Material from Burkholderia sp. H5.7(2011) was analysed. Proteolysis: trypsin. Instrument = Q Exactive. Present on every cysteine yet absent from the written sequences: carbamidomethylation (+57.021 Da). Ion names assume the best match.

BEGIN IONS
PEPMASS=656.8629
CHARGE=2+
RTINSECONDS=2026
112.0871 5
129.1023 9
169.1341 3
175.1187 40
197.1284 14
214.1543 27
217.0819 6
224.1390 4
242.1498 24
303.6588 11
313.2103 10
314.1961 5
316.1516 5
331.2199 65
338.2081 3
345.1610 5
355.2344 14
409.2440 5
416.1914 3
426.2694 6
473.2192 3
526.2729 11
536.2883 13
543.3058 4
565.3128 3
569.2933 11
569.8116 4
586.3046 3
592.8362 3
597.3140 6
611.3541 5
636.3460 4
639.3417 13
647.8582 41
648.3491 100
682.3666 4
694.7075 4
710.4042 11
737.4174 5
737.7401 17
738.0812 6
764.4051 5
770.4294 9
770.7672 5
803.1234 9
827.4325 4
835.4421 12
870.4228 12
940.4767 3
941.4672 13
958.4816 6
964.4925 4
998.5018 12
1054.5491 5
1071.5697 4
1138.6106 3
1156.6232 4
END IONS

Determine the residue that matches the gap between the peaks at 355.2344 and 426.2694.
The step is 71.0350; alanine (A) has residue mass 71.0371 and matches it.

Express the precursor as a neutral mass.
Taking the proton mass 1.00728 off the m/z and then multiplying by 2 gives 1311.711 Da.

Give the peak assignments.
648.3491 = prec-NH3^2, 331.2199 = y(2), 647.8582 = prec-H2O^2, 175.1187 = y(1), 214.1543 = a(2), 242.1498 = b(2), 355.2344 = b(3), 536.2883 = y(9)^2, 941.4672 = y(8)-NH3, 870.4228 = y(7)-NH3, 526.2729 = y(4)-NH3, 710.4042 = y(6)-NH3, 313.2103 = y(2)-H2O, 770.4294 = b(7), 958.4816 = y(8), 597.3140 = y(5)-NH3, 426.2694 = b(4), 409.2440 = b(4)-NH3, 345.1610 = int IAC, 1054.5491 = y(9)-NH3, 314.1961 = y(2)-NH3, 112.0871 = imm(R-NH3), 964.4925 = b(9)-H2O, 569.8116 = b(10)^2, 1071.5697 = y(9), 543.3058 = y(4), 682.3666 = b(6)-NH3, 224.1390 = b(2)-H2O, 586.3046 = b(5), 940.4767 = y(8)-H2O, 1138.6106 = b(10), 338.2081 = b(3)-NH3, 592.8362 = y(10)^2

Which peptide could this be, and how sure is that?
QLIACLAPDRR (prob. 0.99)

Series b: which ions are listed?
b2, b3, b4, b5, b7 and b10.

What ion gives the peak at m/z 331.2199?
At m/z 331.2199: y(2), corresponding to the last 2 residues (RR), charge 1+.

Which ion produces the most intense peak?
m/z 648.3491 is assigned as prec-NH3^2, that is, the whole peptide after loss of ammonia.